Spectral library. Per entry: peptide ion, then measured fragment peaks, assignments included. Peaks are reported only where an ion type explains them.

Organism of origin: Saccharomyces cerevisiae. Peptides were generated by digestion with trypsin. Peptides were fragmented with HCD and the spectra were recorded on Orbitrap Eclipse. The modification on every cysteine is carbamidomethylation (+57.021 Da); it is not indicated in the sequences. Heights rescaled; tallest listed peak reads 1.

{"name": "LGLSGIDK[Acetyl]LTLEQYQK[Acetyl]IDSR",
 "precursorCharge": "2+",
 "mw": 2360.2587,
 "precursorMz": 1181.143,
 "mzs": [175.119,258.145,262.151,284.198,286.141,315.167,353.220,371.230,373.172,377.179,399.225,400.256,410.241,428.251,456.246,490.263,513.341,541.336,638.351,656.364,660.369,788.428,808.457,826.468,951.491,1022.593,1062.528,1079.549,1208.592,1321.677,1405.708,1422.727,1535.812,1705.914,1820.942,1991.044],
 "intensities": [0.112,0.102,0.795,0.102,0.149,0.112,0.057,0.081,0.083,0.256,0.157,0.194,0.093,0.208,0.104,0.170,0.100,0.065,0.077,0.139,0.198,0.170,0.087,0.101,0.251,0.060,0.099,0.346,0.580,0.469,0.093,1.000,0.534,0.216,0.428,0.100],
 "ann": ["y1","int GLS","y2","b3","int DK[Acetyl]","int GLSG","b4-H2O","b4","int SGID","y3","int IDK[Acetyl]","a5","b5-H2O","b5","int GIDK[Acetyl]","y4","a6","b6","b7-H2O","b7","y5","y6","b8-H2O","b8","y7","b10-H2O","y8-NH3","y8","y9","y10","y11-NH3","y11","y12","y13","y14","y16"]}
How sure: probable

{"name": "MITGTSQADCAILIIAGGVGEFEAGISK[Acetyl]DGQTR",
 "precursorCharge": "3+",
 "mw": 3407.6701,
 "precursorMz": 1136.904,
 "mzs": [175.120,276.167,428.252,461.248,576.275,746.381,833.412,946.501,1003.517,1065.437,1074.554,1075.558,1203.600,1249.557,1250.558,1350.664,1351.667,1479.700,1480.713,1536.733,1537.733,1749.849,1820.875,1821.886],
 "intensities": [0.328,0.169,0.198,1.000,0.229,0.156,0.775,0.141,0.805,0.154,0.547,0.585,0.381,0.371,0.547,0.365,0.448,0.177,0.315,0.681,0.810,0.509,0.195,0.307],
 "ann": ["y1","y2","int GISK[Acetyl]","y4","y5","y6","y7","y8","y9","b10","y10","y10 M+1","y11","b12","b12 M+1","y12","y12 M+1","y13","y13 M+1","y14","y14 M+1","y17","y18","y18 M+1"]}
How sure: secure